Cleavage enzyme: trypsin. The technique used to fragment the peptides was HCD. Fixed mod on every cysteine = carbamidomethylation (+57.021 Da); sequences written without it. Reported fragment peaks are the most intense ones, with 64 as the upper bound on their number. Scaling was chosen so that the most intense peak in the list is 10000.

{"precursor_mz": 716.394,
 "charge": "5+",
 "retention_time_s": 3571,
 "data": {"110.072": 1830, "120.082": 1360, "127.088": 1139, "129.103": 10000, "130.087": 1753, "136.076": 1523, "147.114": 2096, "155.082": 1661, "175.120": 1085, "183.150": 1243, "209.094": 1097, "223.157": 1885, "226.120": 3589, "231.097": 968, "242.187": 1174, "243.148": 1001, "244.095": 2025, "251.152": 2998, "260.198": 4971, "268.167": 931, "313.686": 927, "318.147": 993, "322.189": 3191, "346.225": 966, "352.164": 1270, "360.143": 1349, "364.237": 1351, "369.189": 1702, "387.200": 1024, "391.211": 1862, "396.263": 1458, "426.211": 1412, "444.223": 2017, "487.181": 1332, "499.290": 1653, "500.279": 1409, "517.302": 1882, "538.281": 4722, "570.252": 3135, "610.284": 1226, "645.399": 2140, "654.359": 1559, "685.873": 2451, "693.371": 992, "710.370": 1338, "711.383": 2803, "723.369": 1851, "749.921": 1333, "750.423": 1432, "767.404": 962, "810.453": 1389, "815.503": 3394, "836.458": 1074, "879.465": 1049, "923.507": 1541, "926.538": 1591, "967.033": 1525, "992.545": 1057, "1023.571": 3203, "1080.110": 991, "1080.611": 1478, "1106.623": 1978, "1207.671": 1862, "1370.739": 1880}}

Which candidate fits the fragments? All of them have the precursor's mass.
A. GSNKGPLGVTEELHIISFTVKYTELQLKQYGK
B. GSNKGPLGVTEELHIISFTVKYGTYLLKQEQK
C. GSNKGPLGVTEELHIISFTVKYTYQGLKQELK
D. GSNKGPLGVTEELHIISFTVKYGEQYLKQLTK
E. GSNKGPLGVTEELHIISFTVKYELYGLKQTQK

Choice C (GSNKGPLGVTEELHIISFTVKYTYQGLKQELK).

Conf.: 99%
Peak labels:
| m/z | ion |
|---|---|
| 110.072 | immonium H |
| 120.082 | immonium F |
| 127.088 | int(GP-CO) |
| 129.103 | y1-H2O |
| 130.087 | y1-NH3 |
| 136.076 | immonium Y |
| 147.114 | y1 |
| 155.082 | int(GP) |
| 223.157 | int(LH-CO) |
| 231.097 | int(TE) |
| 242.187 | y2-H2O |
| 243.148 | int(NK) |
| 251.152 | int(LH) |
| 260.198 | y2 |
| 268.167 | int(GPL) |
| 360.143 | int(TEE) |
| 364.237 | int(LHI) |
| 369.189 | b4-H2O |
| 387.200 | b4 |
| 396.263 | int(KGPL) |
| 426.211 | b5-H2O |
| 444.223 | b5 |
| 499.290 | y4-H2O |
| 500.279 | y12 3+ |
| 517.302 | y4 |
| 645.399 | y5 |
| 654.359 | b7 |
| 685.873 | y11 2+ |
| 693.371 | b8-H2O |
| 710.370 | b14 2+ |
| 711.383 | b8 |
| 749.921 | y12 2+ |
| 750.423 | y12 2+ M+1 |
| 810.453 | b9 |
| 815.503 | y7 |
| 923.507 | y15 2+ |
| 926.538 | y8-NH3 |
| 967.033 | y16 2+ |
| 1023.571 | y17 2+ |
| 1080.110 | y18 2+ |
| 1080.611 | y18 2+ M+1 |
| 1106.623 | y9 |
| 1207.671 | y10 |
| 1370.739 | y11 |